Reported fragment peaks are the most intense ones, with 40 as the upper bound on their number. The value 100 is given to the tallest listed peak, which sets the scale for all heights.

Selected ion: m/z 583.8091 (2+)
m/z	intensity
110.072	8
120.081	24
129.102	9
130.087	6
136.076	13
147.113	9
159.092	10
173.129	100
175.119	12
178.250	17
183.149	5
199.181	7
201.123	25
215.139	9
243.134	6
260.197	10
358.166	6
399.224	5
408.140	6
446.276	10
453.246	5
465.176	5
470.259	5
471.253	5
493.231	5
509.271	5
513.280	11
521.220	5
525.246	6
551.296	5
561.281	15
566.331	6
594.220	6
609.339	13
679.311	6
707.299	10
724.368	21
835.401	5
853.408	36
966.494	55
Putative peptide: SIIEDYWLK [99%]
Formula: C56H83N11O16
Calculated mass: 1165.6019 Da
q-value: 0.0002
Peak annotations: 147.11 y1 | 260.20 y2 | 446.28 y3 | 609.34 y4 | 724.37 y5 | 853.41 y6 | 966.49 y7 | 201.12 b2 | 129.10 y1-H2O | 130.09 y1-NH3 | 835.40 y6-H2O | 173.13 a2 | 215.14 int(IE-CO) | 243.13 int(IE) | 408.14 int(EDY) | 465.18 int(DYW) | 594.22 int(EDYW) | 136.08 immonium Y | 159.09 immonium W

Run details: The sample was sourced from Moorella thermoacetica ATCC 39073. Experimental condition: strain: ATCC 39073. Enzyme used for proteolysis: trypsin. How were the spectra acquired? On Orbitrap Fusion Lumos, using HCD.